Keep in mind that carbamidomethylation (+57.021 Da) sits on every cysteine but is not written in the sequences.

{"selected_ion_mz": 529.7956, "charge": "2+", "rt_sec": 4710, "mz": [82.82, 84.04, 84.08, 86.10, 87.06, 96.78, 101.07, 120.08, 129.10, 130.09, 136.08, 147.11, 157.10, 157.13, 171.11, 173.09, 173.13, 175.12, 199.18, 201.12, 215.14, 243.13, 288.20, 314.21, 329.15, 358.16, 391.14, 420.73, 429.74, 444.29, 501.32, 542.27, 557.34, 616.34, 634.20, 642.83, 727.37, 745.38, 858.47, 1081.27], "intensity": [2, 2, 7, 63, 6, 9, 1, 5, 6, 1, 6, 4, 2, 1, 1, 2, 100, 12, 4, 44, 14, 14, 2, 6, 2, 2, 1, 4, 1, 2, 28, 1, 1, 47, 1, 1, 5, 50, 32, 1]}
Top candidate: SLLEDGGVIR - confident
Precursor mass error: -0.1 ppm; Cleavages seen: 7 of 9; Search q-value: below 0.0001; Source protein: Recombination-associated protein RdgC (rdgC, Q8XEA1); Position in protein: 199-208; Observed mass: 1057.577 Da; Order taken from the database: S1-L2, G7-V8
Fragment annotation: imm E-H2O = 84.04, imm L/I = 86.10, internal-GV-CO = 129.10, internal-GV = 157.10, a2 = 173.13, y1 = 175.12, b2 = 201.12, internal-LE-CO = 215.14, internal-LE = 243.13, y2 = 288.20, b3 = 314.21, internal-DGGV = 329.15, internal-LED = 358.16, y8-H2O^2+ = 420.73, y8^2+ = 429.74, y4 = 444.29, y5 = 501.32, y6 = 616.34, y7-H2O = 727.37, y7 = 745.38, y8 = 858.47

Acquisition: The study's record names Escherichia coli and Bacillus subtilis subsp. subtilis 6051-HGW. Recorded for this sample: strain: K12; material: cells; medium: M9 minimal medium with glucose; treatment: glucose-2-13C labeling; dose: 0% 13C2 glucose (natural abundance). The proteins underwent trypsin digestion. Fragmentation: HCD; instrument: Q Exactive Plus.